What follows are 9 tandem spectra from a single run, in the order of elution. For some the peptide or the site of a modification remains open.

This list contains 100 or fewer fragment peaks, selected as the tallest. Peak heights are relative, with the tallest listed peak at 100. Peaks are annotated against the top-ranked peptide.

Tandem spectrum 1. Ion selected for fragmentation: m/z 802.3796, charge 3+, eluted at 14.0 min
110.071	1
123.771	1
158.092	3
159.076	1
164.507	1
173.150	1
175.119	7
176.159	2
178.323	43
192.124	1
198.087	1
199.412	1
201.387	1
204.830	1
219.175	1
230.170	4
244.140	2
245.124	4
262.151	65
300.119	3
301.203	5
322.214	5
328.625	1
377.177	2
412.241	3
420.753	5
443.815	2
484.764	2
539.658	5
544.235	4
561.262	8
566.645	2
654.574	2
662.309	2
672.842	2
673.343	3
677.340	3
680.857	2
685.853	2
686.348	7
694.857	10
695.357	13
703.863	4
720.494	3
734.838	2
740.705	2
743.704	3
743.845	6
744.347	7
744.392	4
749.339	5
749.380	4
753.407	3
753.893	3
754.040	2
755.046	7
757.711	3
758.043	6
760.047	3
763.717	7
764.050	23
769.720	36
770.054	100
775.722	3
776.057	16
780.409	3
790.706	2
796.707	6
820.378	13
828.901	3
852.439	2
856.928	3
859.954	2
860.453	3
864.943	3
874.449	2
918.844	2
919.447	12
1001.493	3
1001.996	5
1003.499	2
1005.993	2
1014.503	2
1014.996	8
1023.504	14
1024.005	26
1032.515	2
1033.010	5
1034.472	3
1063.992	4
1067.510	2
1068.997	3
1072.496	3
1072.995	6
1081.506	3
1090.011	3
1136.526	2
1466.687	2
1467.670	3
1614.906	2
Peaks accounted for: 175.119 [y1 +R]; 262.151 [y2 +S]; 377.177 [y3 +D]; 561.262 [y5 +PS]; 662.309 [y6 +T]; 749.339 [y7 +S]; 820.378 [y8 +A]; 919.447 [y9 +V]; 1034.472 [y10 +N[+0.9840]]; 743.845 [b11²⁺]; 828.901 [b13²⁺ +VA]; 1072.496 [b18²⁺]; 158.092 [y1-NH3]; 244.140 [y2-H2O]; 245.124 [y2-NH3]; 544.235 [y5-NH3]; 420.753 [b5-H3PO4²⁺]; 694.857 [b11-H3PO4²⁺]; 734.838 [b11-H2O²⁺]; 744.392 [b12-H3PO4²⁺]; 1023.504 [b18-H3PO4²⁺]; 769.720 [prec-H3PO4³⁺]; 796.707 [prec-NH3³⁺]; 300.119 [PSD internal]; 230.170 [tag ion]; 695.357 [b11-H3PO4²⁺ iso1]; 744.347 [b11²⁺ iso1]; 1024.005 [b18-H3PO4²⁺ iso1]; 1072.995 [b18²⁺ iso1]
Top candidate: [+229.1629]-T[+79.9663]RRQSSGSTTN[+0.9840]VASTPSDSR
Confidence: strong, 90%
Taxon: Mus musculus; Precursor neutral mass: 2404.117 Da

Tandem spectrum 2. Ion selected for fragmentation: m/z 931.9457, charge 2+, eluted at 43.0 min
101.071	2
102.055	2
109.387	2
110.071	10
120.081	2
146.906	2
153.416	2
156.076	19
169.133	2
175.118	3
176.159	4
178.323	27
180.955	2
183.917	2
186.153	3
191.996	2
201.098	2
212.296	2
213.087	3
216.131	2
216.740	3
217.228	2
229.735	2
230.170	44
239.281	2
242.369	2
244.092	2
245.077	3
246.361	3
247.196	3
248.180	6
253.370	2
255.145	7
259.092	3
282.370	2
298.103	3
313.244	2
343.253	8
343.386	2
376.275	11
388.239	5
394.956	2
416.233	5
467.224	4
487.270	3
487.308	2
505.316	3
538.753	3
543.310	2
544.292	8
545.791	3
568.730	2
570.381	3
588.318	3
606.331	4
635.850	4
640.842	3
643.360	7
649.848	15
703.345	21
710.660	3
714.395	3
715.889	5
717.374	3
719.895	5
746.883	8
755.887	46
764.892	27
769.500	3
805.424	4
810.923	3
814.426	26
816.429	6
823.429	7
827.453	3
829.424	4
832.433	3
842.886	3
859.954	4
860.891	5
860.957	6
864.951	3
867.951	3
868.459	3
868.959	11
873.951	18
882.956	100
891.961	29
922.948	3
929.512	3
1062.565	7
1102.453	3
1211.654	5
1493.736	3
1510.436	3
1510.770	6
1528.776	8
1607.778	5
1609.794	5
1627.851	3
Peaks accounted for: 156.076 [y1 +H]; 255.145 [y2 +V]; 467.224 [y4 +PD]; 416.233 [b2 +[+229.1629]-GE]; 487.270 [b3 +A]; 588.318 [b4 +T]; 703.345 [b5 +D]; 816.429 [b6 +L]; 929.512 [b7 +L]; 543.310 [b8²⁺ +R]; 1062.565 [y10-H3PO4]; 1211.654 [b10-H3PO4]; 606.331 [b10-H3PO4²⁺]; 649.848 [b11-H3PO4²⁺]; 1510.770 [b13-H3PO4]; 755.887 [b13-H3PO4²⁺]; 805.424 [b14-H3PO4²⁺]; 388.239 [a2]; 882.956 [prec-H3PO4²⁺]; 922.948 [prec-H2O²⁺]; 102.055 [imm. E]; 110.071 [imm. H]; 230.170 [tag ion]
Top candidate: [+229.1629]-GEATDLLRGS[+79.9663]SPDVH
Confidence: strong, 85%
Also possible: [+229.1629]-GEATDLLRGSS[+79.9663]PDVH [very weak, 15%]
The site of the modification is ambiguous.
Taxon: Mus musculus; Precursor neutral mass: 1861.877 Da; Cleavage: one end was not made by the enzyme

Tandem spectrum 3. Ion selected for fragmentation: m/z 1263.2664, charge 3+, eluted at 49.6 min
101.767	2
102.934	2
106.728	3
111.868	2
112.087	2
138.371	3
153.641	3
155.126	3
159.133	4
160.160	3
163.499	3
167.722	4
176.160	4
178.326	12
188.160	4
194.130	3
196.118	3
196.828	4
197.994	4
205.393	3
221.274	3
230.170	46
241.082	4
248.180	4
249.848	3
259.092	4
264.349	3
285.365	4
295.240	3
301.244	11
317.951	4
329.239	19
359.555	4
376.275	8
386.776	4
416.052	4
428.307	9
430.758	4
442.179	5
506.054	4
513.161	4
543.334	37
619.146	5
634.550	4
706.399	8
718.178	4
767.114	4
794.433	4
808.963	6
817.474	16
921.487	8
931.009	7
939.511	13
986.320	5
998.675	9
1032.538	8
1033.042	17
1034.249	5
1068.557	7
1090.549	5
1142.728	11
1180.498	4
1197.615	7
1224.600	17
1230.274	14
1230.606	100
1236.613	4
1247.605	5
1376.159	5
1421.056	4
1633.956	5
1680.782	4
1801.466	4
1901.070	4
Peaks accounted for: 376.275 [y1 +K[+229.1629]]; 998.675 [y5]; 1142.728 [y7 +SG]; 817.474 [y11²⁺]; 939.511 [y13²⁺ +ED]; 1032.538 [y15²⁺ +AD]; 329.239 [b1 +[+229.1629]-V]; 428.307 [b2 +V]; 543.334 [b3 +D]; 706.399 [b4 +Y]; 921.487 [b6 +SQ]; 1068.557 [b7 +F]; 808.963 [y11-NH3²⁺]; 301.244 [a1]; 112.087 [imm. R-NH3]; 230.170 [tag ion]; 1033.042 [y15²⁺ iso1]
Top candidate: [+229.1629]-VVDYSQFQES[+79.9663]DDADEDYGRDSGPPAK[+229.1629]K[+229.1629] selected as M+2
Confidence: weak, 60%
Also possible: [+229.1629]-VVDYSQFQ[+0.9840]ES[+79.9663]DDADEDYGRDSGPPAK[+229.1629]K[+229.1629] selected as M+1 [very weak, 25%]
Deamidation and a 13C precursor both add about 1 Da.
Taxon: Mus musculus; Precursor neutral mass: 3786.777 Da (M+2 peak)

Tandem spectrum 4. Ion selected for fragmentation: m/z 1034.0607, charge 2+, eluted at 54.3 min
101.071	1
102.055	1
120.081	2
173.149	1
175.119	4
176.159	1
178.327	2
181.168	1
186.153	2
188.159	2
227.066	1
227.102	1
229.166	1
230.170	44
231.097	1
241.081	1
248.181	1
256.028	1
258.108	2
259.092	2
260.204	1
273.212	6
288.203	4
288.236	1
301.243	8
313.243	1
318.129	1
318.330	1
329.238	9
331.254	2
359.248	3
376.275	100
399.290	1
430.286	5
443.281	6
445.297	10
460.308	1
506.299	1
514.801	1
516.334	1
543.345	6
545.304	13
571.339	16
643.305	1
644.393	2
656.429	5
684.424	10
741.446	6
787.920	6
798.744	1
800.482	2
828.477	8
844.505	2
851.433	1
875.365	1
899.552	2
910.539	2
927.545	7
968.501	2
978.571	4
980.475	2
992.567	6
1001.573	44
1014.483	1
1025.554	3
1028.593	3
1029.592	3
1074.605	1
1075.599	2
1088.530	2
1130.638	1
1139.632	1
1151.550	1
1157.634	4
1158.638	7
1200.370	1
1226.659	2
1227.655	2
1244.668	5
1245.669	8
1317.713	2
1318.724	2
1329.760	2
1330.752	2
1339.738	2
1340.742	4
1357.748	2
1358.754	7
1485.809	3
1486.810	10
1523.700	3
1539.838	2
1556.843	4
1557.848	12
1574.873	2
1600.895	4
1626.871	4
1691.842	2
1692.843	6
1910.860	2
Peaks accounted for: 376.275 [y1 +K[+229.1629]]; 329.238 [b1 +[+229.1629]-V]; 443.281 [b2 +N]; 571.339 [b3 +Q]; 684.424 [b4 +I]; 741.446 [b5 +G]; 828.477 [b6 +S]; 927.545 [b7 +V]; 1028.593 [b8 +T]; 1157.634 [b9 +E]; 359.248 [y1-NH3]; 1139.632 [b9-H2O]; 301.243 [a1]; 543.345 [a3]; 656.429 [a4]; 800.482 [a6]; 899.552 [a7]; 101.071 [imm. Q]; 102.055 [imm. E]; 230.170 [tag ion]; 1029.592 [b8 iso1]; 1158.638 [b9 iso1]
Top candidate: [+229.1629]-VNQIGSVTEAIQAC[+45.9877]K[+229.1629] selected as M+2
Confidence: strong, 90%
Also possible: [+229.1629]-VNQIGSVTEAIQ[+0.9840]AC[+45.9877]K[+229.1629] selected as M+1 [very weak, 10%]
Deamidation and a 13C precursor both add about 1 Da.
Taxon: Mus musculus; Precursor neutral mass: 2066.107 Da (M+2 peak)

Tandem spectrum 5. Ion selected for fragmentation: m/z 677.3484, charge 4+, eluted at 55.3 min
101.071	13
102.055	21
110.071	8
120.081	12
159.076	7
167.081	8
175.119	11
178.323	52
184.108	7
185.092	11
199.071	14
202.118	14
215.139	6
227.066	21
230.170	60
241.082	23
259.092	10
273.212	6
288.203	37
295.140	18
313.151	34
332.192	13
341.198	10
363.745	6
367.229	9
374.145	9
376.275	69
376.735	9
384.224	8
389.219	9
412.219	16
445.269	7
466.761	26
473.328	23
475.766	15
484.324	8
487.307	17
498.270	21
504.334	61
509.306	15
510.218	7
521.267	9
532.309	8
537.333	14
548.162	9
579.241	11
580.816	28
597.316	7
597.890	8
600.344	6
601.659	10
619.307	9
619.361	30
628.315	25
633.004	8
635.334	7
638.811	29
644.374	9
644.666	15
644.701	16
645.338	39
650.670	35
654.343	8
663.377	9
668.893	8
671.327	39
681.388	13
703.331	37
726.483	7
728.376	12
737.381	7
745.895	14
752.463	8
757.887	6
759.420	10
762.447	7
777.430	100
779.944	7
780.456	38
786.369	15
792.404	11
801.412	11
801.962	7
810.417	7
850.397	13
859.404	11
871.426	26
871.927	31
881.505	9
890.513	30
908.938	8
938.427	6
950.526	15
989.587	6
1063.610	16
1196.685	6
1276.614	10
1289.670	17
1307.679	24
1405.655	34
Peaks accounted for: 376.275 [y1 +K[+229.1629]]; 504.334 [y2 +Q]; 619.361 [y3 +N[+0.9840]]; 777.430 [y5 +TG]; 389.219 [y5²⁺]; 890.513 [y6 +I]; 989.587 [y7 +V]; 367.229 [b1 +[+229.1629]-H]; 537.333 [b3 +GI]; 681.388 [b5 +GS]; 341.198 [b5²⁺]; 780.456 [b6 +V]; 881.505 [b7 +T]; 1276.614 [b10 +S[+79.9663]ID]; 638.811 [b10²⁺]; 1405.655 [b11 +E]; 703.331 [b11²⁺]; 859.404 [b14²⁺ +PSQ]; 908.938 [b15²⁺ +V]; 487.307 [y2-NH3]; 759.420 [y5-H2O]; 663.377 [b5-H2O]; 332.192 [b5-H2O²⁺]; 762.447 [b6-H2O]; 950.526 [b8-H3PO4]; 475.766 [b8-H3PO4²⁺]; 1063.610 [b9-H3PO4]; 532.309 [b9-H3PO4²⁺]; 1307.679 [b11-H3PO4]; 654.343 [b11-H3PO4²⁺]; 786.369 [b13-H2O²⁺]; 810.417 [b14-H3PO4²⁺]; 850.397 [b14-H2O²⁺]; 752.463 [a6]; 159.076 [TG internal]; 167.081 [PS-H2O internal]; 185.092 [PS internal]; 215.139 [IT internal]; 295.140 [PSQ-H2O internal]; 313.151 [PSQ internal]; 412.219 [PSQV internal]; 101.071 [imm. Q]; 102.055 [imm. E]; 110.071 [imm. H]; 230.170 [tag ion]
Top candidate: [+229.1629]-HGIGSVTS[+79.9663]IDEPSQVITGN[+0.9840]QK[+229.1629]
Confidence: strong, 90%
Taxon: Mus musculus; Precursor neutral mass: 2705.364 Da

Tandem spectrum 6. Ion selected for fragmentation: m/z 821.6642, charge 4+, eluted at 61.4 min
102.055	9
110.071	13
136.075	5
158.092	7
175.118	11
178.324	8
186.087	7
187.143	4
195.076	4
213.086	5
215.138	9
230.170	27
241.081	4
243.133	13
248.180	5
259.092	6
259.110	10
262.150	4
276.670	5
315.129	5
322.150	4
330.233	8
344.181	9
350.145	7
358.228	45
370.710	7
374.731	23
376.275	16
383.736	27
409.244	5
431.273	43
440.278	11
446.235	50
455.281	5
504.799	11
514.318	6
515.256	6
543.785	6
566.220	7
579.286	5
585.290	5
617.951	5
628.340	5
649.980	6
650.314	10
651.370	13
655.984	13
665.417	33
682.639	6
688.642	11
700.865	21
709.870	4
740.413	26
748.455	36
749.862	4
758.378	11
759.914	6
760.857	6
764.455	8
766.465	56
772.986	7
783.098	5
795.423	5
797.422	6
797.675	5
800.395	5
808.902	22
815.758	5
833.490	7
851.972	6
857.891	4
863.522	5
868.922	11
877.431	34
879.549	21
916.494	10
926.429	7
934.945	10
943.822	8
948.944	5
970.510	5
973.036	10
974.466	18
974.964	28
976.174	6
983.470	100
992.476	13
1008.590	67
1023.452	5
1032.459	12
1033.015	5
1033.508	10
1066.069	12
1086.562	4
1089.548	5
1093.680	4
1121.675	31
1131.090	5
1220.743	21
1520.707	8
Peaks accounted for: 175.118 [y1 +R]; 262.150 [y2 +S]; 446.235 [y4 +PS]; 857.891 [y15²⁺]; 617.951 [y16³⁺ +H]; 358.228 [b1 +[+229.1629]-Q]; 455.281 [b2 +P]; 665.417 [b4 +PL]; 766.465 [b5 +T]; 879.549 [b6 +L]; 1008.590 [b7 +E]; 1121.675 [b8 +L]; 1220.743 [b9 +V]; 158.092 [y1-NH3]; 515.256 [y5-H3PO4]; 628.340 [y6-H3PO4]; 1086.562 [y10-H3PO4]; 543.785 [y10-H3PO4²⁺]; 700.865 [y13-H3PO4²⁺]; 758.378 [y14-H3PO4²⁺]; 808.902 [y15-H3PO4²⁺]; 877.431 [y16-H3PO4²⁺]; 1023.452 [y18-NH3²⁺]; 748.455 [b5-H2O]; 330.233 [a1]; 1093.680 [a8]; 187.143 [LT-CO internal]; 215.138 [LT internal]; 243.133 [LE internal]; 344.181 [TLE internal]; 409.244 [PPLT internal]; 651.370 [PPLTLE internal]; 102.055 [imm. E]; 110.071 [imm. H]; 230.170 [tag ion]
Top candidate: [+229.1629]-QPPLTLELVPNHTDSLNSSQRLS[+79.9663]PSSR selected as M+1
Confidence: strong, 95%
Taxon: Mus musculus; Precursor neutral mass: 3282.628 Da (M+1 peak)

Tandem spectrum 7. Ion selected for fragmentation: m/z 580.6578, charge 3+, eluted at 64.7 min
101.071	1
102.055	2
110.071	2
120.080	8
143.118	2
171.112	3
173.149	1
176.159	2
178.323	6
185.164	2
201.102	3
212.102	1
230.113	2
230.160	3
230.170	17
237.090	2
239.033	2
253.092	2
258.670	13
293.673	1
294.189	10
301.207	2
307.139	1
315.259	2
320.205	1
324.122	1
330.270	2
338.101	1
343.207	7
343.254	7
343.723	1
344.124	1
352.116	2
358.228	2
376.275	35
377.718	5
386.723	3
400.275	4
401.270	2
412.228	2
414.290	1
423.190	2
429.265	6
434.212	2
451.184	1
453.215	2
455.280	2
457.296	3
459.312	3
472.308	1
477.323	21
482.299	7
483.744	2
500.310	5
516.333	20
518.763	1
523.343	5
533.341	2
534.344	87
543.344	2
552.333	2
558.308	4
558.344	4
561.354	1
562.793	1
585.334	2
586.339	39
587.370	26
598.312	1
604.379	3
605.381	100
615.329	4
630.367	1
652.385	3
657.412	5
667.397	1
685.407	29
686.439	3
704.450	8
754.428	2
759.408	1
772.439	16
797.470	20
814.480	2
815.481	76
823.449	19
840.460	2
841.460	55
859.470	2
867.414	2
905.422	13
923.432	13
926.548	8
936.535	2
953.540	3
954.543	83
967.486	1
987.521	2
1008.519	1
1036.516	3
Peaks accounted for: 376.275 [y1 +K[+229.1629]]; 477.323 [y2 +T]; 534.344 [y3 +G]; 605.381 [y4 +A]; 704.450 [y5 +V]; 343.254 [b1 +[+229.1629]-L]; 400.275 [b2 +G]; 457.296 [b3 +G]; 586.339 [b4 +E]; 685.407 [b5 +V]; 772.439 [b6 +S]; 459.312 [y2-H2O]; 230.160 [y2-H2O²⁺]; 516.333 [y3-H2O]; 258.670 [y3-H2O²⁺]; 587.370 [y4-H2O]; 294.189 [y4-H2O²⁺]; 686.439 [y5-H2O]; 343.723 [y5-H2O²⁺]; 667.397 [b5-H2O]; 754.428 [b6-H2O]; 315.259 [a1]; 558.344 [a4]; 657.412 [a5]; 143.118 [VA-CO internal]; 171.112 [VA internal]; 212.102 [AGT-H2O internal]; 230.113 [AGT internal]; 102.055 [imm. E]; 230.170 [tag ion]
Top candidate: [+229.1629]-LGGEVSC[+45.9877]LVAGTK[+229.1629] selected as M+2
Confidence: very strong, 99%
Taxon: Mus musculus; Precursor neutral mass: 1738.952 Da (M+2 peak)

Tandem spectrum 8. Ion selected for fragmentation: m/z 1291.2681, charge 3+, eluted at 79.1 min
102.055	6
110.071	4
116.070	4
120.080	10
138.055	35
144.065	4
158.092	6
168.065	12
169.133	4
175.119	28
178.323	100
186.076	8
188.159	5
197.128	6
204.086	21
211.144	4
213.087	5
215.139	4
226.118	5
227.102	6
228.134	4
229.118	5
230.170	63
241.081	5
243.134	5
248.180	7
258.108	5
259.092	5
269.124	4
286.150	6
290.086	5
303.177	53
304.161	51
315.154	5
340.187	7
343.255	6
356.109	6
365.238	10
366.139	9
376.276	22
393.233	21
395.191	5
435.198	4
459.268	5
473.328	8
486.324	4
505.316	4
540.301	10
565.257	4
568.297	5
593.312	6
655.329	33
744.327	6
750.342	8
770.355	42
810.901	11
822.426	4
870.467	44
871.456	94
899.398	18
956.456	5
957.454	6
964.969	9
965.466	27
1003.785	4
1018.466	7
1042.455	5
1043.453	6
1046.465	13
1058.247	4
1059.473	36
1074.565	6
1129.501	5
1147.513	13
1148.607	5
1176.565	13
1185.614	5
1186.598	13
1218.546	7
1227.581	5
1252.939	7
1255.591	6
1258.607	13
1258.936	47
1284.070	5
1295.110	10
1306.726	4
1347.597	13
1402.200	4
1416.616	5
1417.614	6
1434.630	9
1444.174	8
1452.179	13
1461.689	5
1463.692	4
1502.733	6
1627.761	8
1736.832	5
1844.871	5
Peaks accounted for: 175.119 [y1 +R]; 303.177 [y2 +Q]; 870.467 [y7]; 1185.614 [y10 +SLD]; 593.312 [y10²⁺]; 1463.692 [y12 +YD]; 964.969 [y16²⁺]; 393.233 [b1 +[+229.1629]-Y]; 540.301 [b2 +F]; 655.329 [b3 +D]; 770.355 [b4 +D]; 899.398 [b5 +E]; 1046.465 [b6 +F]; 1147.513 [b7 +T]; 1218.546 [b8 +A]; 1347.597 [b9 +Q[+0.9840]]; 158.092 [y1-NH3]; 286.150 [y2-NH3]; 956.456 [y16-NH3²⁺]; 1129.501 [b7-H2O]; 1416.616 [b10-H3PO4]; 1844.871 [b14-H3PO4]; 1452.179 [b23-H3PO4²⁺]; 365.238 [a1]; 1018.466 [a6]; 340.187 [PLE internal]; 435.198 [DRY internal]; 568.297 [PLELD internal]; 744.327 [PPDRYD internal]; 102.055 [imm. E]; 120.080 [imm. F]; 230.170 [tag ion]; 965.466 [y16²⁺ iso1]; 1417.614 [b10-H3PO4 iso1]
Top candidate: [+229.1629]-YFDDEFTAQ[+0.9840]S[+79.9663]ITITPPDRYDSLDPLELDQR selected as M+1
Confidence: strong, 85%
Also possible: anything else [very weak, 15%]
Taxon: Mus musculus; Precursor neutral mass: 3870.782 Da (M+1 peak)

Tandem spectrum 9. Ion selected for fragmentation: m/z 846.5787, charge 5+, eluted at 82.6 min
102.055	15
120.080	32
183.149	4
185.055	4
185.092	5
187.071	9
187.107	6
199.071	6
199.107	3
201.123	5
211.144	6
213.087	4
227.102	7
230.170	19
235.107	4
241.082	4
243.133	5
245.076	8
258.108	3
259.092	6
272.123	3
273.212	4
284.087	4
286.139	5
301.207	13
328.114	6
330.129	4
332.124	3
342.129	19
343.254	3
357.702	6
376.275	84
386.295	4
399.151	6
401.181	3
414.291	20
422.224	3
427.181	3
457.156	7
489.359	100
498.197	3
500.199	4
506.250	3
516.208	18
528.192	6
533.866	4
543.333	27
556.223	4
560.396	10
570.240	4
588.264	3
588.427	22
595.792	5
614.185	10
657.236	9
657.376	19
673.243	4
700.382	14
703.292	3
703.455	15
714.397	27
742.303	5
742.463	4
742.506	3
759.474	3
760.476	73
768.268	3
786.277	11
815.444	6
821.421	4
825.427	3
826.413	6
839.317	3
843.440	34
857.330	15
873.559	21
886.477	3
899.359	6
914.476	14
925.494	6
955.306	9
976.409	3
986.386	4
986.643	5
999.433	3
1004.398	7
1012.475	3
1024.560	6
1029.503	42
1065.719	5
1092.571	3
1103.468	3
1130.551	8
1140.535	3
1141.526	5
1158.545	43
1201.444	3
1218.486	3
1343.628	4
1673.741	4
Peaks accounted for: 376.275 [y1 +K[+229.1629]]; 489.359 [y2 +L]; 588.427 [y3 +V]; 703.455 [y4 +D]; 760.476 [y5 +G]; 873.559 [y6 +L]; 986.643 [y7 +L]; 301.207 [b1 +[+229.1629]-A]; 414.291 [b2 +L]; 543.333 [b3 +E]; 657.376 [b4 +N]; 714.397 [b5 +G]; 843.440 [b6 +E]; 914.476 [b7 +A]; 1029.503 [b8 +D]; 1158.545 [b9 +E]; 742.463 [y5-H2O]; 825.427 [b6-H2O]; 826.413 [b6-NH3]; 1012.475 [b8-NH3]; 1140.535 [b9-H2O]; 1141.526 [b9-NH3]; 1673.741 [b14-H3PO4]; 273.212 [a1]; 386.295 [a2]; 815.444 [a6]; 886.477 [a7]; 1130.551 [a9]; 185.092 [DP-CO internal]; 187.071 [GE internal]; 199.107 [EP-CO internal]; 213.087 [DP internal]; 227.102 [EP internal]; 235.107 [FS internal]; 241.082 [EE-H2O internal]; 243.133 [LE internal]; 245.076 [DE internal]; 258.108 [GEA internal]; 259.092 [EE internal]; 272.123 [GDV internal]; 286.139 [LGD internal]; 330.129 [VDD internal]; 342.129 [DEP internal]; 457.156 [DPED internal]; 588.264 [PEDFV internal]; 614.185 [PS[+79.9663]FSD internal]; 703.292 [PEDFVD internal]; 102.055 [imm. E]; 120.080 [imm. F]; 230.170 [tag ion]
Top candidate: [+229.1629]-ALENGEADEPS[+79.9663]FSDPEDFVDDVS[+79.9663]EEELLGDVLK[+229.1629] selected as M+1
Confidence: weak, 50%
Also possible: [+229.1629]-ALENGEADEPSFS[+79.9663]DPEDFVDDVS[+79.9663]EEELLGDVLK[+229.1629] selected as M+1 [very weak, 30%]; [+229.1629]-ALENGEADEPS[+79.9663]FS[+79.9663]DPEDFVDDVSEEELLGDVLK[+229.1629] selected as M+1 [very weak, 15%]
The site of the modification is ambiguous.
Taxon: Mus musculus; Precursor neutral mass: 4227.857 Da (M+1 peak)

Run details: The sample was sourced from Mus musculus. Sample conditions: strain: C57BL/6J; material: quadriceps muscle; extract: TiO2 phosphopeptide enrichment (acetyl-lysine flow-through); sex: female; mixed groups: young, aged, aged + Corylin, pooled reference. The enzyme used for digestion was trypsin. Instrument used: Orbitrap Fusion Lumos.